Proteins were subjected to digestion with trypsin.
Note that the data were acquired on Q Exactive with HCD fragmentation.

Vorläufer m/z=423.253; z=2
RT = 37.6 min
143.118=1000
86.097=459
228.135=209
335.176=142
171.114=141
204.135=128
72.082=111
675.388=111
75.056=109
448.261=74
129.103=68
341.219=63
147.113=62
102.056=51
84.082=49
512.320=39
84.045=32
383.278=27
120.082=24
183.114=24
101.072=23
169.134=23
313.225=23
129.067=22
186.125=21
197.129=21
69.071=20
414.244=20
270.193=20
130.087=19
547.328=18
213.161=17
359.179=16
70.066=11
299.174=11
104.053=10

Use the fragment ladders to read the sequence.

Precursor at m/z 423.253 and 2+, hence neutral mass 844.491 Da.

y ladder as read from the C-terminus, with water plus a proton (19.018) as the base:
y1 147.113: +128.095 = K
y2 204.135: +57.022 = G
y3 335.176: +131.041 = M
y4 448.261: +113.085 = L/I
y5 547.328: +99.067 = V
y(n) 675.388: +128.060 = tentatively Q, or A + G, order unknown
From the last y ion to the whole peptide (MH+): 170.11 = tentatively A + V, or G + L/I, order unknown

The b ions, taken from the N-terminus, build up from a proton (1.007):
b2 171.114: +170.107 = tentatively A + V, or G + L/I, order unknown
b3 228.135: +57.021 = G
b4 299.174: +71.039 = A

These steps get as far as [170.107 Da]GAVLMGK, leaving the gaps open. Any L could be I.

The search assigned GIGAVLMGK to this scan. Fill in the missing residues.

170.107 = GI (calculated 170.106)
Calculated mass 844.484 Da; observed 844.491 Da.

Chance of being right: 99%
Assigned peaks: imm. V = 72.082; imm. K-NH3 = 84.082; imm. L/I = 86.097; int(GA-CO) = 101.072; imm. M = 104.053; int(GA) = 129.067; y1-H2O = 129.103; y1-NH3 = 130.087; a2 = 143.118; y1 = 147.113; b2 = 171.114; y2-H2O = 186.125; y2 = 204.135; int(VL) = 213.161; b3 = 228.135; b4 = 299.174; y3 = 335.176; int(IGAV) = 341.219; parent-H2O^2 = 414.244; y4 = 448.261; y5 = 547.328; y7 = 675.388